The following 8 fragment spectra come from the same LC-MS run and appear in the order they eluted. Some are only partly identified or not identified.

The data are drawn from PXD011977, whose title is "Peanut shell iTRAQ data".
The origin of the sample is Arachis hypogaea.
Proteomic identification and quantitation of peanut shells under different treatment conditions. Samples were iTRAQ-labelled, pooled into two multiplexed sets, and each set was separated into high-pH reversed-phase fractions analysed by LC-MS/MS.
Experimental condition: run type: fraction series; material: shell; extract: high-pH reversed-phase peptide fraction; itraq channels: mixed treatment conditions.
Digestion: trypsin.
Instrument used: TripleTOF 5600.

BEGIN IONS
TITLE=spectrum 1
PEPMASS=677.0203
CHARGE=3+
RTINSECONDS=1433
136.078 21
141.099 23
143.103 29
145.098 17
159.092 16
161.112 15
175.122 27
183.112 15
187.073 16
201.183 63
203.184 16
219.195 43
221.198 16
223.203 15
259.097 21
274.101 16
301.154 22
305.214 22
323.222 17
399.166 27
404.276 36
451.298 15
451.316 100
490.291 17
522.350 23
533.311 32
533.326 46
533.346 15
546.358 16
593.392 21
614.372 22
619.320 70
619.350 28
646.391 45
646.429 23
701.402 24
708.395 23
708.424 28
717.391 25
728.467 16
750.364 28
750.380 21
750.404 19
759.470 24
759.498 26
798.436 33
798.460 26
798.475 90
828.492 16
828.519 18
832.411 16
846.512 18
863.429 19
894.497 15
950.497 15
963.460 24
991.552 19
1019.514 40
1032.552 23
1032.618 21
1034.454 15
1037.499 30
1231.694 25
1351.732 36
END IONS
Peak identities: y1 (451.316) | y2 (522.350) | y3 (593.392) | y4 (708.424) | y5 (894.497) | y6 (991.552) | b2 (490.291) | b3 (619.350) | b4 (750.380) | b5 (863.429) | b6 (950.497) | b7 (1037.499) | b7-H2O (1019.514) | int. PWD (399.166) | imm(W) (159.092) | intact tag (305.214)
Candidates, best first:
1) [+304.2054]-GQEMLSSPWDAAK[+304.2054] selected as M+1 - 99%
Mods: an iTRAQ 8-plex tag on the N-terminus and an iTRAQ 8-plex tag on K13
Matched intensity: 26%
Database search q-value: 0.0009
Order taken from the database: G1-Q2

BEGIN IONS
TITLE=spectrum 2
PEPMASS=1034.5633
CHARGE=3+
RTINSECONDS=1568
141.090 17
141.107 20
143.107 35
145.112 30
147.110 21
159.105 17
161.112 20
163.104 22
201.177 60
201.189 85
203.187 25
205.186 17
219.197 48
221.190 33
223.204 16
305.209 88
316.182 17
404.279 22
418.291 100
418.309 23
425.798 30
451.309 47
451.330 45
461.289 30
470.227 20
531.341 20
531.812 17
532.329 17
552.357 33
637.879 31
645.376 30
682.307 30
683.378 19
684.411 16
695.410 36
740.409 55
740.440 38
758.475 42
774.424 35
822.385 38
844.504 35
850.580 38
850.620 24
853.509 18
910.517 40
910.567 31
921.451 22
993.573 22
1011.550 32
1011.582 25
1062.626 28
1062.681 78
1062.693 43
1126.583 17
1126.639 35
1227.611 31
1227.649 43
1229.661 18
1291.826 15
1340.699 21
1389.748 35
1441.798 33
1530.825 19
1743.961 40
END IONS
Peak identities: y1 (451.309) | y2 (552.357) | y3 (683.378) | y4 (740.440) | y5 (853.509) | y6 (910.517) | y7 (1011.582) | y8 (1126.583) | y9 (1227.649) | y10 (1340.699) | y11 (1441.798) | b1 (418.291) | b2 (850.580) | b2^2 (425.798) | b4 (1062.681) | b6^2 (637.879) | b7 (1389.748) | b7^2 (695.410) | b9^2 (774.424) | y7-H2O (993.573) | y17-H2O^2 (1011.550) | b9-NH3 (1530.825) | b11-H2O (1743.961) | int. TIT (316.182) | int. K[+304.2054]PD (645.376) | intact tag (305.209)
Candidates, best first:
1) [+304.2054]-IK[+304.2054]PDPDN[+0.9840]GTITITDTGIGMTK[+304.2054] - 98%
Mods: an iTRAQ 8-plex tag on the N-terminus, an iTRAQ 8-plex tag on K2, deamidation on N7 and an iTRAQ 8-plex tag on K21
Matched intensity: 46%
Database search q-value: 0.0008
Order taken from the database: P3-D4, P5-D6, G8-T9

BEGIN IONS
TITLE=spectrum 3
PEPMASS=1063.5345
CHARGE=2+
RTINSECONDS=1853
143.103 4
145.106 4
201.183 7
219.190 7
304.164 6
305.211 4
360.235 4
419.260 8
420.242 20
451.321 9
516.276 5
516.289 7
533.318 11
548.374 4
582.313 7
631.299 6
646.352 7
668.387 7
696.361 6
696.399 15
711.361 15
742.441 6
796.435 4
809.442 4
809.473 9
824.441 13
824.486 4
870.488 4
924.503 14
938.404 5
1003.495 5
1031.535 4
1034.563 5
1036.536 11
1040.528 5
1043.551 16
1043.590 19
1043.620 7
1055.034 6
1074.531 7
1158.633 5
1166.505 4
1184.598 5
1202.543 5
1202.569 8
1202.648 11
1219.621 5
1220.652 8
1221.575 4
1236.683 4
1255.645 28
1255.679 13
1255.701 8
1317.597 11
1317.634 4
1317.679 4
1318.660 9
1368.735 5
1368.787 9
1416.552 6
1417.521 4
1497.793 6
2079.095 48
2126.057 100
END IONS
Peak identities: y5 (516.289) | y6 (631.299) | y9 (1003.495) | y10 (1074.531) | y11 (1202.569) | y12 (1317.634) | b1 (420.242) | b2 (533.318) | b3 (696.399) | b4 (809.473) | b5 (924.503) | b8 (1236.683) | y11-H2O (1184.598) | b6-H2O (1034.563) | b8-NH3 (1219.621) | a3 (668.387) | precursor-NH3^2 (1055.034) | intact tag (305.211)
Candidates, best first:
1) [+304.2054]-DLYIN[+0.9840]QAIQMDVAGNR - 99%
Mods: an iTRAQ 8-plex tag on the N-terminus and deamidation on N5
Matched intensity: 23%
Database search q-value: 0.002
Order taken from the database: Q9-M10, V12-R16

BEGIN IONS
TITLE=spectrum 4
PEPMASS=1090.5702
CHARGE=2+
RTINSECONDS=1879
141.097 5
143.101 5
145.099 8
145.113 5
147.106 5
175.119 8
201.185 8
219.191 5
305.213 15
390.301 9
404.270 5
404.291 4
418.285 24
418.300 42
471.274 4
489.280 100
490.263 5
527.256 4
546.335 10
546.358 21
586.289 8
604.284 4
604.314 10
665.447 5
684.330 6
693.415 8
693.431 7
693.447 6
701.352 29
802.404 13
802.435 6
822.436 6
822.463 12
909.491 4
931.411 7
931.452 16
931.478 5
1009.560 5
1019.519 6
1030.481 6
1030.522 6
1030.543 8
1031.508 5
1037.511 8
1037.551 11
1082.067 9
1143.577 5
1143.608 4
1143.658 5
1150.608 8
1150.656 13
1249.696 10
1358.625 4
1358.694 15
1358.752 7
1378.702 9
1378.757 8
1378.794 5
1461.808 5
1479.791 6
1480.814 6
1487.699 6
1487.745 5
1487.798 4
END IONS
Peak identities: y1 (175.119) | y5 (489.280) | y6 (604.314) | y7 (701.352) | y8 (802.404) | y9 (931.452) | y10 (1030.522) | y11 (1143.608) | y13 (1358.694) | y14 (1487.745) | b1 (418.300) | b2 (546.358) | b3 (693.431) | b4 (822.463) | b5 (909.491) | b6 (1037.551) | b7 (1150.656) | b8 (1249.696) | b9 (1378.757) | b10 (1479.791) | y5-H2O (471.274) | y6-H2O (586.289) | y7-NH3 (684.330) | b6-H2O (1019.519) | b10-H2O (1461.808) | a1 (390.301) | a3 (665.447) | a6 (1009.560) | precursor-NH3^2 (1082.067) | int. PN[+0.9840]GGSL (527.256) | intact tag (305.213) | y10 isotope (1031.508) | b10 isotope (1480.814)
Candidates, best first:
1) [+304.2054]-IQFESQLVETPN[+0.9840]GGSLR - 95%
Mods: an iTRAQ 8-plex tag on the N-terminus and deamidation on N12
Matched intensity: 67%
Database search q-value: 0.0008
Source protein: Bet v I/Major latex protein domain-containing protein (Ahy_B04g070186, A0A444ZFJ7)
Order taken from the database: G13-L16

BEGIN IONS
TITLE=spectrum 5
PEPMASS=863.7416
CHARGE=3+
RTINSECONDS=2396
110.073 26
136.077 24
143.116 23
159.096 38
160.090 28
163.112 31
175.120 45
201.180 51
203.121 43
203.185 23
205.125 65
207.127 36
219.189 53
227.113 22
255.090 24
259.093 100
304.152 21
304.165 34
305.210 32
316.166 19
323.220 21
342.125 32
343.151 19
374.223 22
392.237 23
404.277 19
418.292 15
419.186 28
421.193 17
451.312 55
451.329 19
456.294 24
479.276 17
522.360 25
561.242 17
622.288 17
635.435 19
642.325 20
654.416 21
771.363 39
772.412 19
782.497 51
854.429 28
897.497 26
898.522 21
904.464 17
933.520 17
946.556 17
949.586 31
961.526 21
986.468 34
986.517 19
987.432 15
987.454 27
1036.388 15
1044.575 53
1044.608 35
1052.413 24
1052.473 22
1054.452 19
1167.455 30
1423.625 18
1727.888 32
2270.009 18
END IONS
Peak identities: y1 (175.120) | y4 (456.294) | y6 (654.416) | y7 (782.497) | y8 (897.497) | y9 (1044.575) | b1 (392.237) | b2 (479.276) | b3 (642.325) | b4 (771.363) | b6 (986.468) | b5-H2O (854.429) | int. PED (342.125) | imm(Y) (136.077) | intact tag (305.210)
Candidates, best first:
1) [+304.2054]-SSYETNPEDAFFN[+0.9840]QVVALPR - 95%
Mods: an iTRAQ 8-plex tag on the N-terminus and deamidation on N13
Matched intensity: 26%
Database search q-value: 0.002
Order taken from the database: T5-N6, P7-F11, A17-P19

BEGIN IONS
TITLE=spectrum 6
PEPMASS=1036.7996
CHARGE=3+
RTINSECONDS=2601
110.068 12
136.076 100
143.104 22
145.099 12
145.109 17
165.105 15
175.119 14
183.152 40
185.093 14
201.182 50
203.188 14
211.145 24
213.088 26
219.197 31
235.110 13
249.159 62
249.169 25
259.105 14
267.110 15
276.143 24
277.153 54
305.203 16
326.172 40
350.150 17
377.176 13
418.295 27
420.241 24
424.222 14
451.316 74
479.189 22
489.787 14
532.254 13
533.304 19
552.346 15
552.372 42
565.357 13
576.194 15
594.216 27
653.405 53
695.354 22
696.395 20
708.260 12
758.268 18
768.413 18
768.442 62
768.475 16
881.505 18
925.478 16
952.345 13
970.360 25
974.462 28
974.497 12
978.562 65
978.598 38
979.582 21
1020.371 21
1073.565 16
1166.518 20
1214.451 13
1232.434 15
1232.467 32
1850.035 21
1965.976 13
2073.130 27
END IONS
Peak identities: y1 (451.316) | y2 (552.372) | y3 (653.405) | y4 (768.442) | y5 (881.505) | y6 (978.562) | y6^2 (489.787) | b2 (277.153) | b3 (424.222) | a2 (249.159) | int. DPL (326.172) | int. FQT (377.176) | int. PDHE (479.189) | int. PDHED (594.216) | int. PDHEDN (708.260) | imm(H) (110.068) | imm(Y) (136.076)
Candidates, best first:
1) LYFQTMDPDHEDNFDFDPLDTTK[+304.2054] - 90%
Mods: an iTRAQ 8-plex tag on K23
Matched intensity: 42%
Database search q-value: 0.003
Source protein: Catalase (Ahy_A08g037744, A0A445BRP0)
Order taken from the database: L1-Y2, Q4-D17

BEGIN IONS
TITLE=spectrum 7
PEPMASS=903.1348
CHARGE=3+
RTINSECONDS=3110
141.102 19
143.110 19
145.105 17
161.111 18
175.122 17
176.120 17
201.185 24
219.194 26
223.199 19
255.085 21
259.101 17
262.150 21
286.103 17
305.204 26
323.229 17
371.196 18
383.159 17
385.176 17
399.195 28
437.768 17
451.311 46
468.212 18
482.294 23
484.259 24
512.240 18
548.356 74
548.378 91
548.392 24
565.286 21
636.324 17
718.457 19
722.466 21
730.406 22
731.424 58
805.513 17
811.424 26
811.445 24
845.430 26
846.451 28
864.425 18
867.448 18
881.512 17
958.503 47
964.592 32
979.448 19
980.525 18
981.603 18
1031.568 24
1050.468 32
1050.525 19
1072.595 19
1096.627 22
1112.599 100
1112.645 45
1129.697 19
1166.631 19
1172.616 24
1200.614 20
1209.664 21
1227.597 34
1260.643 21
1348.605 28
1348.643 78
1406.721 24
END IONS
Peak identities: y1 (451.311) | y2 (548.378) | y4 (718.457) | y5 (881.512) | y7 (1096.627) | y8 (1209.664) | b2 (565.286) | b3 (636.324) | b6 (864.425) | b7 (979.448) | b8 (1050.468) | b11 (1348.643) | intact tag (305.204)
Candidates, best first:
1) [+304.2054]-MEAGGNDALNAFLSQYGIPK[+304.2054] selected as M+3 - 95%
Mods: an iTRAQ 8-plex tag on the N-terminus and an iTRAQ 8-plex tag on K20
Matched intensity: 25%
Order taken from the database: M1-E2, G4-N6, L9-A11, S14-Q15, G17-I18

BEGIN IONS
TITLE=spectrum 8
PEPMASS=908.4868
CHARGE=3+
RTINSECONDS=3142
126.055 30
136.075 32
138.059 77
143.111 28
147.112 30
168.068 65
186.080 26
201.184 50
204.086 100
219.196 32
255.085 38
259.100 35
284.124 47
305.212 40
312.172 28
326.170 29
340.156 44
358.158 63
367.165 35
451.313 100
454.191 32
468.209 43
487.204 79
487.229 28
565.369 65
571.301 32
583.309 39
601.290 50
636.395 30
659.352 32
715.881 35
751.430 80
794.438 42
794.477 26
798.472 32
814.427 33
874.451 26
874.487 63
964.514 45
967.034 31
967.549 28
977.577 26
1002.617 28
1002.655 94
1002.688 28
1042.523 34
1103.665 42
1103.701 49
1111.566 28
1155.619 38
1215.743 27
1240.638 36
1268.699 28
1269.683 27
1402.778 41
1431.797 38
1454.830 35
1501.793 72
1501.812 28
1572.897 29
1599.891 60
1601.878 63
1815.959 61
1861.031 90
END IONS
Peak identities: y1 (451.313) | b2 (583.309) | b6 (1042.523) | b7 (1155.619) | b8 (1268.699) | imm(Y) (136.075) | intact tag (305.212) | b8 isotope (1269.683)
Candidates, best first:
1) [+304.2054]-FMQVTMILPLTGQQYSQK[+304.2054] selected as M+2 - 55%
2) [+304.2054]-FMQVTMILPLTGQQYSQ[+0.9840]K[+304.2054] selected as M+1 - 10%
3) [+304.2054]-FMQVTMILPLTGQ[+0.9840]QYSQK[+304.2054] selected as M+1 - 5%
4) [+304.2054]-FMQVTMILPLTGQQ[+0.9840]YSQK[+304.2054] selected as M+1 - 5%
5) none of these - 25%